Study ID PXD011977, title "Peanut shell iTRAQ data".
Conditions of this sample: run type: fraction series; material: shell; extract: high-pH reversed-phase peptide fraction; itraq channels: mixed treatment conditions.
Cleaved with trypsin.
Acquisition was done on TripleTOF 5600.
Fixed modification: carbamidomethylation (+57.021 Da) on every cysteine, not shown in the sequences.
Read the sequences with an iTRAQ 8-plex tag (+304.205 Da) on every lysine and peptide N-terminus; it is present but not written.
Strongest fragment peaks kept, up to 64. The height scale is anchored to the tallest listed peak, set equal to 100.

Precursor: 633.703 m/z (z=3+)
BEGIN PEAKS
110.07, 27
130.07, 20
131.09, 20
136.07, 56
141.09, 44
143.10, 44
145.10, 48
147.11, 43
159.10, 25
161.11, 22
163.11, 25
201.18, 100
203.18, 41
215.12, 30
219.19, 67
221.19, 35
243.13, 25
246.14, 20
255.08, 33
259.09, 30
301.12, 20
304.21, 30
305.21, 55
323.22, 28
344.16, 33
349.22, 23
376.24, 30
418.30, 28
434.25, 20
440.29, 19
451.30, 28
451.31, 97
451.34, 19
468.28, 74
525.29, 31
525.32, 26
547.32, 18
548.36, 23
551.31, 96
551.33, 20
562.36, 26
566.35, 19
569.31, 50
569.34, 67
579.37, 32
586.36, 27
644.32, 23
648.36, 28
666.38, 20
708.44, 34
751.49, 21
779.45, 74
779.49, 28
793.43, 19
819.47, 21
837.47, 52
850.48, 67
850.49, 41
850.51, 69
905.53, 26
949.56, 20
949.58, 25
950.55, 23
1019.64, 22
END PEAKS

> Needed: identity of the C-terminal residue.
Lysine, symbol K.

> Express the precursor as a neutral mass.
Mass (neutral) 1898.087 Da, computed as (m/z − 1.00728) × 3.

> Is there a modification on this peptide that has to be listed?
No, none.

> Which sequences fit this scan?
YTPIAVLEEQK
Posterior probability: 99%

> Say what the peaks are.
y1 451.31
b2-H2O 551.31
b4 779.45
b1 468.28
imm(Y) 136.07
y4 837.47
b5 850.49
y2 579.37
b3-H2O 648.36
y6²⁺ 525.32
y2-NH3 562.36
y5 950.55
b6 949.56
b3 666.38
a1 440.29

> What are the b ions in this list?
b1, b3, b4, b5 and b6.